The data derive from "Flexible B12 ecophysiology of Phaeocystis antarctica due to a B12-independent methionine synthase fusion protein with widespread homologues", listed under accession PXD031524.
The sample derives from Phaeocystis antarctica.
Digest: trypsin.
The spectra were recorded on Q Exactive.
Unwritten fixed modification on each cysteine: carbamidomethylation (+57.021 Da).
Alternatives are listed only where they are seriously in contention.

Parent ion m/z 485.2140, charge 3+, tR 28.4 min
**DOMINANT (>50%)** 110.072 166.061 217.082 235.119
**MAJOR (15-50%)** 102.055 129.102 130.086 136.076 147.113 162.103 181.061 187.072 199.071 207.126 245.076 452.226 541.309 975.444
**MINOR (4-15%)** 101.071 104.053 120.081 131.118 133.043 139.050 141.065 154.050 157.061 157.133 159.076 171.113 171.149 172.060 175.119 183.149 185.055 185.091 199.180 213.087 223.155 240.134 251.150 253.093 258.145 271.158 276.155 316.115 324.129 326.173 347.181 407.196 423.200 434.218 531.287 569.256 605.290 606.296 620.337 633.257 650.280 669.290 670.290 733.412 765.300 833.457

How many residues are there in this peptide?
12 amino acid residues.

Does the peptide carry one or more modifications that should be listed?
The answer is no.

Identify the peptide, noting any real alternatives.
DEPHPLDQDMEK, probability 99%

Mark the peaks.
101.071 = imm. Q | 102.055 = imm. E | 104.053 = imm. M | 110.072 = imm. H | 129.102 = y1-H2O | 130.086 = y1-NH3 | 147.113 = y1 | 217.082 = a2 | 245.076 = b2 | 258.145 = y2-H2O | 276.155 = y2 | 326.173 = internal PLD | 407.196 = y3 | 569.256 = internal PLDQD | 633.257 = y5-NH3 | 650.280 = y5 | 765.300 = y6 | 975.444 = y8

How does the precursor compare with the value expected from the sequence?
Against the calculated m/z of 485.2136, the error is +0.7 ppm.